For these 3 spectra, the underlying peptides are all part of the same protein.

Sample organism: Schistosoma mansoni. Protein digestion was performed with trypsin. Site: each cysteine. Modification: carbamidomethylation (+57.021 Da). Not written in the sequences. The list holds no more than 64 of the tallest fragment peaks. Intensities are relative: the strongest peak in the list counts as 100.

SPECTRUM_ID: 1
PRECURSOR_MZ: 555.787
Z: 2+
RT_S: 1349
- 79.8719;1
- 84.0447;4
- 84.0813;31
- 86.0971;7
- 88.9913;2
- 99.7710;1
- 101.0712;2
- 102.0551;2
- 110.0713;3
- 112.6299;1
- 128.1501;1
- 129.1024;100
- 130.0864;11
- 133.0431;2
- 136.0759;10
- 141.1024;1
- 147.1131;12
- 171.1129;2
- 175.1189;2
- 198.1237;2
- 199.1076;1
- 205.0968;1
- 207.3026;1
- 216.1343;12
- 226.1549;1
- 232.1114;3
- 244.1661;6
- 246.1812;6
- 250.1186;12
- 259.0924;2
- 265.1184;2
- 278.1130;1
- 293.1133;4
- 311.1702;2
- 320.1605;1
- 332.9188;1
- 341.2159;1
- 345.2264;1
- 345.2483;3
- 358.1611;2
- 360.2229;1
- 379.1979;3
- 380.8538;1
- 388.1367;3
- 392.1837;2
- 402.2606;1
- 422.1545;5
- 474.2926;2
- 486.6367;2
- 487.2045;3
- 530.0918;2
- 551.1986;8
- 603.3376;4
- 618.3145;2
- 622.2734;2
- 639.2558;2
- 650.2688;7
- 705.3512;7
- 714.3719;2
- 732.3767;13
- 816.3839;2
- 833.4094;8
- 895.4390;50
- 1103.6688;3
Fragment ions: y1 +K = 147.1131; y2 +V = 246.1812; y3 +V = 345.2483; y4 +E = 474.2926; y5 +E = 603.3376; y6 +E = 732.3767; y7 +Y = 895.4390; b2 +SK = 216.1343; b3 +Y = 379.1979; y1-H2O = 129.1024; y1-NH3 = 130.0864; y6-H2O = 714.3719; b2-H2O = 198.1237; b2-NH3 = 199.1076; int EEV = 358.1611; int EEE = 388.1367; int YEE = 422.1545; int EEEV = 487.2045; int YEEE = 551.1986; imm. E-H2O = 84.0447; imm. K-NH3 = 84.0813; imm. E = 102.0551; imm. Y = 136.0759
Sequences that fit:
* SKYEEEVVK (firm, 99%)

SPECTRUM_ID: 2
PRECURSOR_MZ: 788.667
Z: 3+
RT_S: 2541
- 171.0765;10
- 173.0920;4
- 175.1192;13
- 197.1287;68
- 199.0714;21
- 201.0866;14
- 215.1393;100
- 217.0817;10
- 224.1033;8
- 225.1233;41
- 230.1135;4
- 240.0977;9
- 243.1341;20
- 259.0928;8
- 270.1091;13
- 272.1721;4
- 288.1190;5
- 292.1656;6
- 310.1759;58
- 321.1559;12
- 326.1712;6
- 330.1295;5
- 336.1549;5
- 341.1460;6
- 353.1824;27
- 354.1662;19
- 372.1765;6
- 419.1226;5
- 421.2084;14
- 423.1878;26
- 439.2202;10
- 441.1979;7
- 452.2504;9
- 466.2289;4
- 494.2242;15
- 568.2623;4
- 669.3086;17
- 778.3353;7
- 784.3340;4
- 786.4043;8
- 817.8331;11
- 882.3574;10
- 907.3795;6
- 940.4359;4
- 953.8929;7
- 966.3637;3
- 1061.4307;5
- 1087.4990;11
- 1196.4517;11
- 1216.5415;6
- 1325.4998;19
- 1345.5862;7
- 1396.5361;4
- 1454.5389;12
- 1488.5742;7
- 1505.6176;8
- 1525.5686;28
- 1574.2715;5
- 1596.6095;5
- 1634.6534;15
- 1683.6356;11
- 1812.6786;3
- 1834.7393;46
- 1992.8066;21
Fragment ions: y2 +YK = 310.1759; y3 +E = 439.2202; y4 +E = 568.2623; y5 +T = 669.3086; y6 +D = 784.3340; y7 +R = 940.4359; y8 +F = 1087.4990; y9 +E = 1216.5415; y10 +E = 1345.5862; y11 +C = 1505.6176; y12 +E = 1634.6534; y12²⁺ = 817.8331; y13²⁺ +E = 882.3574; y14 +A = 1834.7393; y16 +SA = 1992.8066; y17²⁺ +E = 1061.4307; b2 +EL = 243.1341; b3 +E = 372.1765; y2-H2O = 292.1656; y3-H2O = 421.2084; b2-H2O = 225.1233; b3-H2O = 354.1662; b4-H2O = 441.1979; a2 = 215.1393; int AE-CO = 173.0920; int ES-H2O = 199.0714; int AE = 201.0866; int ES = 217.0817; int SAA = 230.1135; int EE = 259.0928; int ESA-H2O = 270.1091; int ESA = 288.1190; int AEE = 330.1295; int EEC = 419.1226
Sequences that fit:
* ELESAAEECEEFRDTEEYK (firm, 99%)

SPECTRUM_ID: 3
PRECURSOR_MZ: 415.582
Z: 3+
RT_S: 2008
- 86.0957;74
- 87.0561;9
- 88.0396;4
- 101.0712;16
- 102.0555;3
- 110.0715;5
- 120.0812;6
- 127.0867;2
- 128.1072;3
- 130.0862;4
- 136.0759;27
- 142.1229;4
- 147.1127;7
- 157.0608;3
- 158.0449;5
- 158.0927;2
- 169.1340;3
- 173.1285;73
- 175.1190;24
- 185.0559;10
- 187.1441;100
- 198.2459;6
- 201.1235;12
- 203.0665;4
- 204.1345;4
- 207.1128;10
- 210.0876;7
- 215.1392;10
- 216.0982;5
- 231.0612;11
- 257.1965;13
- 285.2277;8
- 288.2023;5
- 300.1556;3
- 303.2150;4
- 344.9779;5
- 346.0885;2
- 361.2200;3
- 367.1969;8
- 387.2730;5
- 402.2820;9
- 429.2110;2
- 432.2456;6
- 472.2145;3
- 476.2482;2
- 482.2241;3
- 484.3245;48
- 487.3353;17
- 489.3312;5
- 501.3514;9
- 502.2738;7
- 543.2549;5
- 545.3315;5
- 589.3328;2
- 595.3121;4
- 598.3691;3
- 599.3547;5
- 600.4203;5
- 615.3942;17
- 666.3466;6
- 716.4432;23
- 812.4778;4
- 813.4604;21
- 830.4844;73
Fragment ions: y1 +R = 175.1190; y2 +K = 303.2150; y3 +V = 402.2820; y4 +V = 501.3514; y5 +N = 615.3942; y6 +T = 716.4432; y7 +N = 830.4844; b2 +TL = 215.1392; y1-NH3 = 158.0927; y4-NH3 = 484.3245; y5-NH3 = 598.3691; y7-H2O = 812.4778; y7-NH3 = 813.4604; a2 = 187.1441; int LS-CO = 173.1285; int LS = 201.1235; int NT = 216.0982; int NTNV = 429.2110; imm. L/I = 86.0957; imm. N = 87.0561
Sequences that fit:
* TLSINTNVVKR (firm, 99%)
Another precursor seems to contribute: YALDYGK (2+, m/z 415.21): y1 = 147.1127; y2 = 204.1345; y3 = 367.1969; y4 = 482.2241; y5 = 595.3121; y6 = 666.3466

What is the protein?
Tubulin-specific chaperone A (A0A3Q0KCZ4).

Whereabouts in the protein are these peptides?
TLSINTNVVKR (8-18), SKYEEEVVK (24-32), ELESAAEECEEFRDTEEYK (77-95).

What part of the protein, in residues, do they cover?
Out of 109 residues, 39; that is 36%.